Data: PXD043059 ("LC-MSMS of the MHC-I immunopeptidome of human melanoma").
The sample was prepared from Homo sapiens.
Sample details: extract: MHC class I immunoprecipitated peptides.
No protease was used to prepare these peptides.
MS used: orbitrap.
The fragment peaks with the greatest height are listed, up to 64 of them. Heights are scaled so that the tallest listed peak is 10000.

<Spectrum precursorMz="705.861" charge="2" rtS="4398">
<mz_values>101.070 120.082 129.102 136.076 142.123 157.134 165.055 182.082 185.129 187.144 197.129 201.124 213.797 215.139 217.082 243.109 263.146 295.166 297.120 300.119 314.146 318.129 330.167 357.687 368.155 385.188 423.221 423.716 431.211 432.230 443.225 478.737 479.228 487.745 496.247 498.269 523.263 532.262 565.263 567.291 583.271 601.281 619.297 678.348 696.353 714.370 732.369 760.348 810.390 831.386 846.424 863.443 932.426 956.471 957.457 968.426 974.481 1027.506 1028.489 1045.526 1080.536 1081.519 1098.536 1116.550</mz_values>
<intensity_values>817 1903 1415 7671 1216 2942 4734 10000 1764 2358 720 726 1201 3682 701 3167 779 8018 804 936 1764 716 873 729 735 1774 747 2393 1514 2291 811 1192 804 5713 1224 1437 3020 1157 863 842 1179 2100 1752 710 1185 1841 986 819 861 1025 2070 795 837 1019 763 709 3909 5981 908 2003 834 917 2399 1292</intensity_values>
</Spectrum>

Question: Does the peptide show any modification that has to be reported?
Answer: No modifications to list.

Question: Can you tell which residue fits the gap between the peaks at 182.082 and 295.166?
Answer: Subtraction gives 113.084, which matches the residue mass of leucine or isoleucine (L/I) (113.084).

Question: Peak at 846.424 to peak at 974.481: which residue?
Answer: Taking the difference yields 128.057, in agreement with glutamine (Q), residue mass 128.059.

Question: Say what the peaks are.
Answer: immonium Q (101.070) | immonium Y (136.076) | internal AL-CO (157.134) | y(1) (182.082) | internal AL (185.129) | a(2) (187.144) | b(2)-H2O (197.129) | internal SL (201.124) | b(2) (215.139) | internal TD (217.082) | internal NQ (243.109) | y(2) (295.166) | internal TDT-H2O (300.119) | internal NQA (314.146) | internal TDT (318.129) | b(3) (330.167) | b(4) (431.211) | internal SLNQ (443.225) | b(5) (532.262) | b(6)-H2O (601.281) | b(6) (619.297) | b(7)-H2O (714.370) | b(8) (846.424) | b(9)-H2O (956.471) | b(9)-NH3 (957.457) | b(9) (974.481) | b(10)-H2O (1027.506) | b(10)-NH3 (1028.489) | b(10) (1045.526) | b(11)-H2O (1098.536) | b(11) (1116.550)

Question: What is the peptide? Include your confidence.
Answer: LTDTTSLNQAALY (prob. 0.99)

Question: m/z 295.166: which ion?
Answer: The peak at m/z 295.166 is the ion y(2), which here means the last 2 residues (LY), charge 1+.

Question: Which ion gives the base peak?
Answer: m/z 182.082: y(1), the last residue (Y), charge 1+.

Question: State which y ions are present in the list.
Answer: y1 and y2.

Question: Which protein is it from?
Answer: Peroxisomal multifunctional enzyme type 2 (HSD17B4, P51659), residues 493 to 505.